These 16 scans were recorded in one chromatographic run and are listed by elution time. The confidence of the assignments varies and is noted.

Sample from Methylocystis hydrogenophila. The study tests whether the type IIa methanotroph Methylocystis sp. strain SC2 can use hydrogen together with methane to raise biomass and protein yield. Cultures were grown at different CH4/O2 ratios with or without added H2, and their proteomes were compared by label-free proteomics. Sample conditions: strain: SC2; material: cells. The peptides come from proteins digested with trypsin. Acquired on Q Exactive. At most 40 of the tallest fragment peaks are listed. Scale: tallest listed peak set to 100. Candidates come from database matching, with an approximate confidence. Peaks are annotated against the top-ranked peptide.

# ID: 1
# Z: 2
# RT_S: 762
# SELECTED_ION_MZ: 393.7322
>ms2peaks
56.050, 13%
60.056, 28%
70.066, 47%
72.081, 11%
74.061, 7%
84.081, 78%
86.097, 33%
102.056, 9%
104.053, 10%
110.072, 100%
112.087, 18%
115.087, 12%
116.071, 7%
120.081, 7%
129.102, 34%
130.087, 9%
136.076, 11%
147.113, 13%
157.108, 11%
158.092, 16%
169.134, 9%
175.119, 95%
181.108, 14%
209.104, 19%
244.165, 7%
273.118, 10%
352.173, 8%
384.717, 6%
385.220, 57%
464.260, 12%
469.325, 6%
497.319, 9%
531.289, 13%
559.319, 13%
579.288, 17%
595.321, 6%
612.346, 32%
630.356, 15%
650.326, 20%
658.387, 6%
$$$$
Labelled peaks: imm L/I (86.097); imm E (102.056); imm R-NH3 (112.087); y1-H2O (157.108); y1-NH3 (158.092); y1 (175.119); parent-NH3^2 (385.220); y5 (559.319); b6-NH3 (595.321); b6 (612.346); y6 (630.356)
Top candidate: RAAIAER
Estimated confidence: very low, 35%
Other candidates: RALAEAR [very low, 15%]
Another sequence also explains some of the peaks.
Observed mass: 785.450 Da

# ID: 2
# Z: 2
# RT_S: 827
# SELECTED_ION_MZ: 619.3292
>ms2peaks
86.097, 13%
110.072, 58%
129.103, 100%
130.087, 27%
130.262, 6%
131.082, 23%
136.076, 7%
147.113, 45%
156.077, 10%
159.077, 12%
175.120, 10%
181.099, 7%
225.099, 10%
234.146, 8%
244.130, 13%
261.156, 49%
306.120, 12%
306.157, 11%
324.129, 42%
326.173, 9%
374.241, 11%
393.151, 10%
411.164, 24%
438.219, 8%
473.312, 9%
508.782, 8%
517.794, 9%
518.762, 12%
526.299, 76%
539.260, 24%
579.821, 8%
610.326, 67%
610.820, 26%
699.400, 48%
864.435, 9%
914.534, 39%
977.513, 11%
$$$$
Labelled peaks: none made
Top candidate: unidentified
Observed mass: 1236.644 Da

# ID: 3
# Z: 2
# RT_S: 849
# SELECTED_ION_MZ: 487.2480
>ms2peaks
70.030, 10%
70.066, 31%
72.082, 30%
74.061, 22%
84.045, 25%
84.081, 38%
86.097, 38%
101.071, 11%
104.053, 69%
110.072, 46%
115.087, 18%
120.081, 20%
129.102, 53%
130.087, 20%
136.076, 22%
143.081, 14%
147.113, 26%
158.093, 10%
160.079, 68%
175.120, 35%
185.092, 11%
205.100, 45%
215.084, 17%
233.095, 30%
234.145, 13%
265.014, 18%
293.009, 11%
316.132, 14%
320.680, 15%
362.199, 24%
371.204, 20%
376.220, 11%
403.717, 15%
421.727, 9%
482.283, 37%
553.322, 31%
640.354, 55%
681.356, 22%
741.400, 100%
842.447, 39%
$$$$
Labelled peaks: none made
Top candidate: unknown
Observed mass: 972.481 Da

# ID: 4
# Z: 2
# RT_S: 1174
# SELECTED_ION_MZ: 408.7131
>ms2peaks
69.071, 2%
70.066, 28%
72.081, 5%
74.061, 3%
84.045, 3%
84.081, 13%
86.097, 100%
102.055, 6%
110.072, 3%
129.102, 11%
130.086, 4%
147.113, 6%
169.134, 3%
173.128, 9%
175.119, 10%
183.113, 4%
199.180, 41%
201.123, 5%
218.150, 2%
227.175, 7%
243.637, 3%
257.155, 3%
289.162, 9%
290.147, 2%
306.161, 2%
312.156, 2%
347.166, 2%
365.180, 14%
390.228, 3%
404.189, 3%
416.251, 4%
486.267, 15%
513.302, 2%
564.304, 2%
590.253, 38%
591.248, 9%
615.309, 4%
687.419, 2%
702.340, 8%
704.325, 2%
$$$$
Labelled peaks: imm E-H2O (84.045); imm L/I (86.097); imm E (102.055); y1 (175.119); a2 (199.180); b2 (227.175); y3 (289.162); y4 (404.189); y6 (590.253)
Top candidate: LIGEDGGR
Estimated confidence: low, 55%
Observed mass: 815.412 Da

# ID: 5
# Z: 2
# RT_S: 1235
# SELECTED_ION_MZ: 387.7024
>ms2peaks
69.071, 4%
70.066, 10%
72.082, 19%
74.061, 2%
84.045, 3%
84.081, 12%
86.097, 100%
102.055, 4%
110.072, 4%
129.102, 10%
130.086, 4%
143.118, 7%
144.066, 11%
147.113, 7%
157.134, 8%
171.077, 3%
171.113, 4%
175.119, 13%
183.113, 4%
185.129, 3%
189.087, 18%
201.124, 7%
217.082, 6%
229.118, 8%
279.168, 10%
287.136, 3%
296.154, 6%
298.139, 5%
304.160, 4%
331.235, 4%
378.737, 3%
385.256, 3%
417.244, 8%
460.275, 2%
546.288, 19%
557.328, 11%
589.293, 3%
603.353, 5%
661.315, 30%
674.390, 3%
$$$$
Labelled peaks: imm V (72.082); imm E-H2O (84.045); imm K-NH3 (84.081); imm L/I (86.097); imm E (102.055); y1-H2O (129.102); y1-NH3 (130.086); y1 (147.113); a2 (201.124); b2 (229.118); y4 (417.244); y5 (546.288); y6 (661.315)
Top candidate: LDENGVK
Estimated confidence: medium, 80%
Observed mass: 773.390 Da

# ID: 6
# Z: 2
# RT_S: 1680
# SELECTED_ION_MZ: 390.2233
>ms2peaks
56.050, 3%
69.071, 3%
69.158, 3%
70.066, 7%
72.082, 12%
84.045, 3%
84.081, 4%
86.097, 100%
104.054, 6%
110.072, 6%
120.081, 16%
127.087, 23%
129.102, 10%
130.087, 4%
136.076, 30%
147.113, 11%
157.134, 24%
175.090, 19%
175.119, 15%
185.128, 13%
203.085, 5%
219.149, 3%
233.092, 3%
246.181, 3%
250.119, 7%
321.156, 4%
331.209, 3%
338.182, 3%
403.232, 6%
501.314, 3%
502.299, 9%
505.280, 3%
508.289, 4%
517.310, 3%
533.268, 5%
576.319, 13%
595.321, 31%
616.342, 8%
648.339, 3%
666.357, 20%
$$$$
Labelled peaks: imm L/I (86.097); imm Y (136.076); a2 (157.134); y1 (175.119); b2 (185.128); y2-NH3 (321.156); y2 (338.182); y5 (595.321); y6 (666.357)
Top candidate: LAISGYR
Estimated confidence: low, 40%
Other candidates: ALSAVYR [very low, 15%]
Another sequence also explains some of the peaks.
Observed mass: 778.432 Da

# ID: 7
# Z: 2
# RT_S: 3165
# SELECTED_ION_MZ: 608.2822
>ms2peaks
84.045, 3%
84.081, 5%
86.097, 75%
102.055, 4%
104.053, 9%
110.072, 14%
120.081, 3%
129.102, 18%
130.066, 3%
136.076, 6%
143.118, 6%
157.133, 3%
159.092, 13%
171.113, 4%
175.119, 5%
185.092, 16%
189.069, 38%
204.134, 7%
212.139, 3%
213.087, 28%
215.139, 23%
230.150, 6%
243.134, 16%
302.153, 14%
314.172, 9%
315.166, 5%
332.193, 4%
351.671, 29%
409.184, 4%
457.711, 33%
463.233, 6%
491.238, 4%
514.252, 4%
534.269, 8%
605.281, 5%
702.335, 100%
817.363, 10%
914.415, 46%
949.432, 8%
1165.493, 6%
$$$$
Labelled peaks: none made
Top candidate: no peptide assigned
Observed mass: 1214.550 Da

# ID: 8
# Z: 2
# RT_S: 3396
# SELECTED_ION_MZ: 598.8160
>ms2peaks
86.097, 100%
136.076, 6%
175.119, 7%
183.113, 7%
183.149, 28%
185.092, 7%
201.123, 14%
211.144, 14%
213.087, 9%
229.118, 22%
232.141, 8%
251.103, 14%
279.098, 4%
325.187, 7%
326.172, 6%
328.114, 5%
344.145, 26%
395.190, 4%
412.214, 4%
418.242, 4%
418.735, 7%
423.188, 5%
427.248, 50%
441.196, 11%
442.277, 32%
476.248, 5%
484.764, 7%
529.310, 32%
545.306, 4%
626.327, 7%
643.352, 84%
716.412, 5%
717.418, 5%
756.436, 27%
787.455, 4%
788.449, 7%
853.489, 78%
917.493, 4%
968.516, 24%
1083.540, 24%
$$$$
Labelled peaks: none made
Top candidate: unknown
Observed mass: 1195.617 Da

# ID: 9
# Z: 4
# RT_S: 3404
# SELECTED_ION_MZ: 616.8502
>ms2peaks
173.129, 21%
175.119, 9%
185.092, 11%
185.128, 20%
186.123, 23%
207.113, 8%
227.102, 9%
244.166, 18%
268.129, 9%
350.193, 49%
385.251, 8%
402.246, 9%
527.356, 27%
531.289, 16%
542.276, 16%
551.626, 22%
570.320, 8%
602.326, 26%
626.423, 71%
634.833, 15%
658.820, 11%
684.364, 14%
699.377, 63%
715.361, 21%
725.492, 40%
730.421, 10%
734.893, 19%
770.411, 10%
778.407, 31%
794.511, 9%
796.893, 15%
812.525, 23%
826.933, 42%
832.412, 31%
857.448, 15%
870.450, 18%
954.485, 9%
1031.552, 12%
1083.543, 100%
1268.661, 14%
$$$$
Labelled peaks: none made
Top candidate: none found
Observed mass: 2463.372 Da

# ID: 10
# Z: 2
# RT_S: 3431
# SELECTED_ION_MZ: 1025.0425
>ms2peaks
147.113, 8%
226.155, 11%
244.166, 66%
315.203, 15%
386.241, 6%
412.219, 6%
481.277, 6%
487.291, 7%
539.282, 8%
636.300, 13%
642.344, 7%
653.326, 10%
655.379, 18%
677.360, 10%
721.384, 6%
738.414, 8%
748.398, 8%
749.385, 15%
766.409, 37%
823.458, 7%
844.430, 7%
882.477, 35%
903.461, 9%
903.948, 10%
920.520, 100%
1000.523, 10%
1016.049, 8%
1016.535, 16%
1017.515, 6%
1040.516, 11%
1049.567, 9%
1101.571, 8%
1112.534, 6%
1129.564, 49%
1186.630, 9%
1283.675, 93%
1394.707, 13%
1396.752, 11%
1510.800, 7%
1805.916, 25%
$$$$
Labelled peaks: none made
Top candidate: no reliable match
Observed mass: 2048.070 Da

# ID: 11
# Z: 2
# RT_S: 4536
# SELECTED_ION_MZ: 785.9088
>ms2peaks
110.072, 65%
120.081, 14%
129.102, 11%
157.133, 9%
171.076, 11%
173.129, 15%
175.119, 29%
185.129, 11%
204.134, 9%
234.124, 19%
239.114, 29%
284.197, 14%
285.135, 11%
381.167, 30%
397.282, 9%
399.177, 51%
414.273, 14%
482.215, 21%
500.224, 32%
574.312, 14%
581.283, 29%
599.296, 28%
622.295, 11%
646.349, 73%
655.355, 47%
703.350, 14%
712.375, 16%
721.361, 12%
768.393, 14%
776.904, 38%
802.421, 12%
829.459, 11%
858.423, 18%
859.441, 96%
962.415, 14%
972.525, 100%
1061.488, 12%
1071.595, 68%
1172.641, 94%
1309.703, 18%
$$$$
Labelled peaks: none made
Top candidate: not identified
Observed mass: 1569.803 Da

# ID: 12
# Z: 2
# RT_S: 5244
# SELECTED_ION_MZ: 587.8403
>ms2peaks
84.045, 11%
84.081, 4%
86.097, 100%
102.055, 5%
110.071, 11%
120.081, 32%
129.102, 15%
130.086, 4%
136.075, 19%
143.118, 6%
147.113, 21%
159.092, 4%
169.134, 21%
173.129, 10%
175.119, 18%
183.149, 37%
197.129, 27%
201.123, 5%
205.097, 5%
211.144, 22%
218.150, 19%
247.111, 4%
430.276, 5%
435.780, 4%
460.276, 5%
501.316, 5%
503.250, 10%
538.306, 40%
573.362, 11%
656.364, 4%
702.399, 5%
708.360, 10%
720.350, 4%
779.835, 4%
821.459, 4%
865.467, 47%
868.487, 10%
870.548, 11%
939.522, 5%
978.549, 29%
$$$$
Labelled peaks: none made
Top candidate: none found
Observed mass: 1173.666 Da

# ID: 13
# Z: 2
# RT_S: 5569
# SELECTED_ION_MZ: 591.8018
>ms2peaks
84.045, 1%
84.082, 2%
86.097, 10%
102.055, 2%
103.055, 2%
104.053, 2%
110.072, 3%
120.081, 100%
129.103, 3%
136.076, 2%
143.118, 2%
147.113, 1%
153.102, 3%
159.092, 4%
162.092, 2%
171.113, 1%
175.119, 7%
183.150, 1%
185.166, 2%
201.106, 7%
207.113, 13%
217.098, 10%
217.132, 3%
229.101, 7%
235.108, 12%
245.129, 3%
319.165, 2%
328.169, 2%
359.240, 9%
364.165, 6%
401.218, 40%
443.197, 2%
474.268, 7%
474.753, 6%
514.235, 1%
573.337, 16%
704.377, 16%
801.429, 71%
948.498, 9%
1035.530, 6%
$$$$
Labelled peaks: none made
Top candidate: none found
Observed mass: 1181.589 Da

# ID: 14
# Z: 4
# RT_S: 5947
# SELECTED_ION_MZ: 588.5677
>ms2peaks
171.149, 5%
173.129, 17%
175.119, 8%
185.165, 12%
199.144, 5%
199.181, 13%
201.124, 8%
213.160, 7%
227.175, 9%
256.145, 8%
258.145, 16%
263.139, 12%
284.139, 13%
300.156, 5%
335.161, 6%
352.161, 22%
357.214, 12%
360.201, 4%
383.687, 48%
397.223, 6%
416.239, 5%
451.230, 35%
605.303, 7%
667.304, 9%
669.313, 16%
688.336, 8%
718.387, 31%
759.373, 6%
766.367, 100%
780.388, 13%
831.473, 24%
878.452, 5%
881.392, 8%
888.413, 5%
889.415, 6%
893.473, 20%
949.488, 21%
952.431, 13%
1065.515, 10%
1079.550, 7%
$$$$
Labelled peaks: y1 (175.119); internal-VSA (258.145); y5^2 (335.161); b3 (352.161); internal-VSAV (357.214); y6^2 (383.687); y5 (669.313); y6 (766.367); y7 (881.392); y8 (952.431)
Top candidate: DVHIPGILVSAVVVADPPEMHR
Estimated confidence: fairly high, 85%
Formula: C105H171N29O30S
Cleavages seen: 6 of 21
Observed mass: 2350.242 Da
Probably mixed in: SIMSDVLQEAVNDANR (3+, m/z 587.95): b2 (201.124); y3 (360.201); y6 (688.336); y7 (759.373); y8 (888.413)

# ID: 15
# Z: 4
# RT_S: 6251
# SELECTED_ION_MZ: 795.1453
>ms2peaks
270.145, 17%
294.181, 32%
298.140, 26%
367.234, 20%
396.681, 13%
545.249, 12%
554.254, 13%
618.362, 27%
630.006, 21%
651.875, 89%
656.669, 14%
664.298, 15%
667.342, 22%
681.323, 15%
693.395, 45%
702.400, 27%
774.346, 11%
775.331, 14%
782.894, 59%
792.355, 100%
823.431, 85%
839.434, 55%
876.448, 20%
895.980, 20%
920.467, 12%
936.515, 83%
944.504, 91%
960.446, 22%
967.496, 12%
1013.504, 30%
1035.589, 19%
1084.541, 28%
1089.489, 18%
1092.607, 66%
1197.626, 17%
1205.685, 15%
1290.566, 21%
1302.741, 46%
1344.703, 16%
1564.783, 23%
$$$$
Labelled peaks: none made
Top candidate: unidentified
Observed mass: 3176.552 Da

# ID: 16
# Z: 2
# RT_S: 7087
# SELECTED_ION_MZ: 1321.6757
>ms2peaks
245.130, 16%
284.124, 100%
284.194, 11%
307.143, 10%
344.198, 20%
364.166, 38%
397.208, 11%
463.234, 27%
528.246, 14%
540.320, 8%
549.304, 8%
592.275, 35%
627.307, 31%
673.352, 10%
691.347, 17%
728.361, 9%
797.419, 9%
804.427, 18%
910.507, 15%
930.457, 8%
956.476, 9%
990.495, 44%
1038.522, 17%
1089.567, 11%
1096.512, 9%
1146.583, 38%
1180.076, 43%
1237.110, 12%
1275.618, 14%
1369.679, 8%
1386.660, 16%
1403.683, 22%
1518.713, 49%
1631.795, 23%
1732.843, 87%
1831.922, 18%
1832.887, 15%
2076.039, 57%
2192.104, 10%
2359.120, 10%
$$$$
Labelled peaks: none made
Top candidate: no peptide assigned
Observed mass: 2641.337 Da